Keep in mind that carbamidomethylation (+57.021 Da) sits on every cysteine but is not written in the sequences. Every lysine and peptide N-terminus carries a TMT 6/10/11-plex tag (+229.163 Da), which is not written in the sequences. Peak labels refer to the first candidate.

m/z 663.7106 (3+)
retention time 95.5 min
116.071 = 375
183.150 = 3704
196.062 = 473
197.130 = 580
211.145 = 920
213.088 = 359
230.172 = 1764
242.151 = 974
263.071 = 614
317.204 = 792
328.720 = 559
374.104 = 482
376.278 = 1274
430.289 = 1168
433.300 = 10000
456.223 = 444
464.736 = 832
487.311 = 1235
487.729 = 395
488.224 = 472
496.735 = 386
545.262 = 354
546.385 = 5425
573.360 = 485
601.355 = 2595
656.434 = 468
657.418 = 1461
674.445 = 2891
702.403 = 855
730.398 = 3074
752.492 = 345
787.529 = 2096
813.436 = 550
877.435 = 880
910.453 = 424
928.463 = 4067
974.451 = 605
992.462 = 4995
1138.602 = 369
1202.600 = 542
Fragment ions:
376.278 y1 +K
433.300 y2 +G
546.385 y3 +I
674.445 y4 +Q
787.529 y5 +L
317.204 b1 +S
430.289 b2 +L
487.311 b3 +G
601.355 b4 +N
730.398 b5 +E
877.435 b6 +M(ox)
992.462 b7 +D
1202.600 b9 +PI
656.434 y4-H2O
657.418 y4-NH3
813.436 b6-CH4SO
928.463 b7-CH4SO
974.451 b7-H2O
1138.602 b9-CH4SO
573.360 a4
702.403 a5
183.150 internal PI-CO
211.145 internal PI
213.088 internal DP
242.151 internal LQ
263.071 internal M(ox)D
230.172 whole tag
Candidate sequences:
* SLGNEM(ox)DPILQIGK	very strong, 99%
Mass error: +4.1 ppm
Matched intensity: 90%
Neutral mass: 1988.110 Da
Order not fixed by the main ion series: P8-I9

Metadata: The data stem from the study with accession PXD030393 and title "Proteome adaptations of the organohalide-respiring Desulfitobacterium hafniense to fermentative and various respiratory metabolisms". The sample under study is from Desulfitobacterium hafniense DCB-2. Sample details: strain: DCB-2; material: cells; extract: OFF-Gel peptide fraction; fraction: 01. Digestion: trypsin. Note that the data were acquired on Orbitrap Fusion Lumos with HCD fragmentation.